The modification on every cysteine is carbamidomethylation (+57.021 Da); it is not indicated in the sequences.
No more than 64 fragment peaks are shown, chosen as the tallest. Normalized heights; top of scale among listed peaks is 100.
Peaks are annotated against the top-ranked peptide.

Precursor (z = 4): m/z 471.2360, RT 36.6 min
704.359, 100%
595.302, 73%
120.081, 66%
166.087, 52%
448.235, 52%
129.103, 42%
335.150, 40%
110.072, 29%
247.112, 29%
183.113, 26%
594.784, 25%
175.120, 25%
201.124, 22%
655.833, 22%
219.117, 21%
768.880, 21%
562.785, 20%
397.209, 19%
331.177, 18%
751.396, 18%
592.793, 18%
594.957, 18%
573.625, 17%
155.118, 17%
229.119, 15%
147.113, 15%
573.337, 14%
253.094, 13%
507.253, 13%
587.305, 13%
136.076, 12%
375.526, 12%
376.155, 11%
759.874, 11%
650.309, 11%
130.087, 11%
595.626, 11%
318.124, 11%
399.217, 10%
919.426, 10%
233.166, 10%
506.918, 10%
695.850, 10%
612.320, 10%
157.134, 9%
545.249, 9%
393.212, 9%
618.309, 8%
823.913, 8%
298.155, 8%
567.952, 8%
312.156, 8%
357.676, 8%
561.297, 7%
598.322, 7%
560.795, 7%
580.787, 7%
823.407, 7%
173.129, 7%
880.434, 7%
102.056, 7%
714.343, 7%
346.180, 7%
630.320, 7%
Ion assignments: 175.120 y1, 335.150 y2, 448.235 y3, 595.302 y4, 298.155 y4^2, 751.396 y6, 880.434 y7, 587.305 y9^2, 655.833 y10^2, 704.359 y11^2, 768.880 y12^2, 594.957 y14^3, 247.112 b2, 346.180 b3, 594.784 b10^2, 318.124 y2-17, 695.850 y11-17^2, 759.874 y12-18^2, 183.113 b2-64, 219.117 a2, 201.124 internal VE-28, 229.119 internal VE, 376.155 internal M(+15.99)VE, 714.343 internal PHRHEG, 102.056 immonium E, 110.072 immonium H, 120.081 immonium F
Hits: {"VM(+15.99)VEPHRHEGVFICR": 0.99}
Mods: oxidation on M2; Chemical formula: C81H128N26O22S2; Calculated monoisotopic mass: 1880.9138 Da; Explained intensity: 59%; Stretches of unproven order: R7-H8

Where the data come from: Origin (species): Homo sapiens. Conditions of this sample: material: bladder tissue; method: LC-MS/MS, Q Exactive HF. Ion dissociation was performed by HCD.